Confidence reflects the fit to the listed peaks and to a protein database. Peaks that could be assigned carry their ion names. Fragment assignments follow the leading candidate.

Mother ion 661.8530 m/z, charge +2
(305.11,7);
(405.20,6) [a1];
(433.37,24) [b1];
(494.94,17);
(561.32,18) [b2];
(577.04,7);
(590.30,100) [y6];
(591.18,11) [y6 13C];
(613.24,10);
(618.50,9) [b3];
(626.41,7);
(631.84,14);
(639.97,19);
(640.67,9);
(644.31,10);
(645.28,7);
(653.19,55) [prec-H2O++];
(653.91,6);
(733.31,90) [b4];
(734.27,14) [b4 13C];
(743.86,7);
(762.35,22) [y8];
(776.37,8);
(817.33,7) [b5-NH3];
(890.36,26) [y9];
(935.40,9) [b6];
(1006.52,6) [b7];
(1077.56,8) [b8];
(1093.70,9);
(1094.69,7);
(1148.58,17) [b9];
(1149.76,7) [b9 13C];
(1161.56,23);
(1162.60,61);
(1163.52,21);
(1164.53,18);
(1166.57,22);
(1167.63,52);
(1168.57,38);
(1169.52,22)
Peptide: [TMTpro]-QQGDTTAAAR
Certainty: near certain
Alternative assignments: none
Modifications: a TMTpro tag on the N-terminus
Elemental formula: C47[13C]7H92N16[15N]2O20
Backbone bonds with an ion: 8 of 9
From protein: Coiled-coil and C2 domain-containing protein 1A (CC2D1A, Q6P1N0)
Organism: Homo sapiens
Precursor neutral mass: 1321.691 Da

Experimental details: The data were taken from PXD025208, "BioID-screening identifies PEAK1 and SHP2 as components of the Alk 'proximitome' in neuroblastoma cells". The sample comes from Homo sapiens. Experimental condition: strain: neuroblastoma cell line expressing inducible ALK-BirA*; material: cells; extract: streptavidin pull-down of biotinylated proteins. Protease for the digest: trypsin. Acquisition: CID on Orbitrap Fusion Lumos. Low-resolution MS/MS; allow 0.5 m/z on fragment masses.